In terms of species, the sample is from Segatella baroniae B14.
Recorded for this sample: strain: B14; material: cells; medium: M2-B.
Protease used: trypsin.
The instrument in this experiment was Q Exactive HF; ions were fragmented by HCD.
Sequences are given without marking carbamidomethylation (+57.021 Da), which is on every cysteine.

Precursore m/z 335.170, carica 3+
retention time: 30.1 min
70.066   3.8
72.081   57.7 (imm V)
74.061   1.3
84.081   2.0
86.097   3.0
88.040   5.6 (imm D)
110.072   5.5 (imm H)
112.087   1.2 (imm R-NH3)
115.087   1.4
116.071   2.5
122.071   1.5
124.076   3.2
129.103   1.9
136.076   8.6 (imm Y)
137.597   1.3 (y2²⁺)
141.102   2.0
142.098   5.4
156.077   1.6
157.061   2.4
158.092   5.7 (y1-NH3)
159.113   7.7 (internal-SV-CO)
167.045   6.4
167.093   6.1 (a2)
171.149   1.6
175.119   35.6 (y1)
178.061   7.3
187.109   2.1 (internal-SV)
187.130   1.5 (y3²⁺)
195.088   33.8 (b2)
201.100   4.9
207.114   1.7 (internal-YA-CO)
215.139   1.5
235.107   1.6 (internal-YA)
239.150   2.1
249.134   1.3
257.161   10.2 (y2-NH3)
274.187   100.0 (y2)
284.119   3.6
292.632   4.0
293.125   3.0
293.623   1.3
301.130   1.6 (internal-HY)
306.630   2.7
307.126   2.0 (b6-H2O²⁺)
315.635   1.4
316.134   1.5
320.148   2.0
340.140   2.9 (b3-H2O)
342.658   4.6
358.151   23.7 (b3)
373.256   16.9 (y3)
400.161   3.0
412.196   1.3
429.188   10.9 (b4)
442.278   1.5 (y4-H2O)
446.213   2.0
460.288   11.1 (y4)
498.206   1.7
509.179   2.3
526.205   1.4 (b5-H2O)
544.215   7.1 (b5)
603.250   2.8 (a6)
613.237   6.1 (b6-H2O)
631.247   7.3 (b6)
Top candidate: GHYADSVVR
Certainty: confident, 99%
Modifications: none
Formula: C43H66N14O14
Theoretical neutral mass: 1002.4883 Da
Intensity explained: 81%
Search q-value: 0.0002
Source protein: Alpha-2-macroglobulin family N-region (PBR_0909, D8DVA9)
Position in protein: 235-243
Protein's organism: Segatella baroniae
Neutral mass: 1002.488 Da